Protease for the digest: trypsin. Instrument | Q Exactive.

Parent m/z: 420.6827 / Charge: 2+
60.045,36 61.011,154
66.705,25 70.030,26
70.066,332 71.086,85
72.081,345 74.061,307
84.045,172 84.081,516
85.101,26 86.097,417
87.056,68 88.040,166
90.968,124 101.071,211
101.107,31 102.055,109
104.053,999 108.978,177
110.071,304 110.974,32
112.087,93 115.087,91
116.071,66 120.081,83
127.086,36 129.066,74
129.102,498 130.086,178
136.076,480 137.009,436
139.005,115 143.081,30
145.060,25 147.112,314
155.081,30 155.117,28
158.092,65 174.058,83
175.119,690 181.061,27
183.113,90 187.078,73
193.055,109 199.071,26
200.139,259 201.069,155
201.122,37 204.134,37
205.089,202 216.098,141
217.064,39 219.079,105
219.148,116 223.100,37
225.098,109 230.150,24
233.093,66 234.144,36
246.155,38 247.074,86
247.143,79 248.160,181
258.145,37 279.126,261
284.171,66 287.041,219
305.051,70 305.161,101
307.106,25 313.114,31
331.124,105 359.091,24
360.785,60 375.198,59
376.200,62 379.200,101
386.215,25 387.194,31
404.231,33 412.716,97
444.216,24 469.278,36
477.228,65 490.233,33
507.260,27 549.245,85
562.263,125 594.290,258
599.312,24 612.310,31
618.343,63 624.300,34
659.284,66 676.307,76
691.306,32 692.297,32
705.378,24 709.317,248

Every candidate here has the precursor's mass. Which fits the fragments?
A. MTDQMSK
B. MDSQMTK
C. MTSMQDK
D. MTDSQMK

Result: B, MDSQMTK.

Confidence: 0.99
Peaks accounted for: y1 +K (147.112) | y2 +T (248.160) | y3 +M (379.200) | y4 +Q (507.260) | y5 +S (594.290) | y6 +D (709.317) | b2 +MD (247.074) | y1-H2O (129.102) | y1-NH3 (130.086) | y2-H2O (230.150) | y4-NH3 (490.233) | y6-H2O (691.306) | y6-NH3 (692.297) | a2 (219.079) | int DSQ-H2O (313.114) | int DSQ (331.124) | imm. S (60.045) | imm. T (74.061) | imm. Q-NH3 (84.045) | imm. K-NH3 (84.081) | imm. D (88.040) | imm. Q (101.071) | imm. K (101.107) | imm. M (104.053)